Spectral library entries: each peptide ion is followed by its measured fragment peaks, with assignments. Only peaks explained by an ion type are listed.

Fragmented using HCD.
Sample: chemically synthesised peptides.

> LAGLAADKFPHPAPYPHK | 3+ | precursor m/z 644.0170
1190.6158 = 12 y10+
1043.5421 = 50 y9+
873.4603 = 23 y16++
809.4301 = 82 y7+
788.4078 = 40 y14++
752.8883 = 27 y13++
717.3680 = 13 y12++
712.3738 = 13 y6+
663.3243 = 11 PHPAPY internal
659.8571 = 16 y11++
641.3404 = 64 y5+
405.2183 = 15 y7++
381.2234 = 64 y3+
363.2131 = 14 y3-H2O+
313.1874 = 22 AGLA internal
284.1705 = 14 y2+
244.1290 = 12 DK internal
242.1499 = 100 b3+
235.1191 = 37 PH internal
207.1253 = 11 PH-CO internal
185.1285 = 46 b2+
171.1126 = 11 GL internal
169.0975 = 11 PA internal
157.1336 = 54 a2+
147.1128 = 16 y1+
143.1181 = 22 GL-CO internal
141.1025 = 10 PA-CO internal
130.0862 = 10 y1-NH3+
129.1024 = 40 y1-H2O+
110.0713 = 22 Imm-H
Assignment confidence: secure